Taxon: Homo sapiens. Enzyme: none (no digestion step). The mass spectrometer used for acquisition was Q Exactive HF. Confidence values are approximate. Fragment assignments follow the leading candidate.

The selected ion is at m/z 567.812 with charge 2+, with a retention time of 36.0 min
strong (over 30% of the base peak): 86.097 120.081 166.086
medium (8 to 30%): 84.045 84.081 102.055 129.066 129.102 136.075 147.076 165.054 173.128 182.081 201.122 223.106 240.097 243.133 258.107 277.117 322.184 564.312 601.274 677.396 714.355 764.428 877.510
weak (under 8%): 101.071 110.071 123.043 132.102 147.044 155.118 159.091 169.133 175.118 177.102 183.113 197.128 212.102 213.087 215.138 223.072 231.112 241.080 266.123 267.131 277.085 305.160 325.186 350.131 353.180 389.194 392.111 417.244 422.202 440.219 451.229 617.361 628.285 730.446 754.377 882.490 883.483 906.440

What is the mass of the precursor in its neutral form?
The calculation (m/z − 1.00728) × 2 returns 1133.609 Da.

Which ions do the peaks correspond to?
166.086 y1; 322.184 y2; 451.229 y3; 564.312 y4; 677.396 y5; 764.428 y6; 877.510 y7; 258.107 b2; 305.160 y2-NH3; 240.097 b2-H2O; 241.080 b2-NH3; 353.180 b3-H2O; 102.055 a1; 173.128 internal IS-CO; 183.113 internal IS-H2O; 201.122 internal IS; 215.138 internal IE-CO; 243.133 internal IE; 84.045 immonium E-H2O; 86.097 immonium L/I; 101.071 immonium Q; 120.081 immonium F

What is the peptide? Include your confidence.
EQISIIERF
Reliability: 99%
Alternative assignments: none

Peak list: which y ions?
y1, y2, y3, y4, y5, y6 and y7.